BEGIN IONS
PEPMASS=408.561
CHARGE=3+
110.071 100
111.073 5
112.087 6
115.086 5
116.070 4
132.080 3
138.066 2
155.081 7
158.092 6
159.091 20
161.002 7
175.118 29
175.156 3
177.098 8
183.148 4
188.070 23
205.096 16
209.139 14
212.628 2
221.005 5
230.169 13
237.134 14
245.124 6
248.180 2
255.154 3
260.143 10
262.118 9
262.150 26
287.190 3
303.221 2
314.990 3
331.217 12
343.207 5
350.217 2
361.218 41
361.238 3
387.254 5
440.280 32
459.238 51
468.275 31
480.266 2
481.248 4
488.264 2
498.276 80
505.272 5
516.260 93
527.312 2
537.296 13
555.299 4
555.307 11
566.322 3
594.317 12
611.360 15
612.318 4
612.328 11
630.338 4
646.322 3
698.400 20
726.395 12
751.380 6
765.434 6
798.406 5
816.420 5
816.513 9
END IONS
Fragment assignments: y1 at 175.118; y2 at 262.150; y3 at 361.218; y4 at 498.276; y5 at 611.360; y7 at 765.434; b1 at 287.190; b3 at 459.238; b4 at 516.260; b6 at 726.395; y1-17 at 158.092; y2-17 at 245.124; y3-18 at 343.207; y4-18 at 480.266; y4-17 at 481.248; a4 at 488.264; a6 at 698.400; internal GP at 155.081; internal HV-28 at 209.139; internal HV at 237.134; internal LHV at 350.217; H immonium at 110.071; R-17 immonium at 112.087; cleaved tag at 230.169; H immonium 13C at 111.073
Suggested sequence: [+229.1629]-GGDGPLHVSR
Estimated confidence: secure
Lower-ranked matches: none in contention
Modified residues: a TMT 6/10/11-plex tag on the N-terminus
Molecular formula: C49[13C]4H87N16[15N]O16
Share of listed intensity explained: 65%
Cleavages seen: 8 of 9
Species: Nematostella vectensis
Precursor neutral mass: 1222.661 Da
Stretches of unproven order: G2-D3

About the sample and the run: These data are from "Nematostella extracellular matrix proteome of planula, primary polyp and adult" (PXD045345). This one is from Nematostella vectensis. The sample: material: decellularized mesoglea (extracellular matrix). The enzyme used for digestion was trypsin. The experiment used Q Exactive as its mass spectrometer.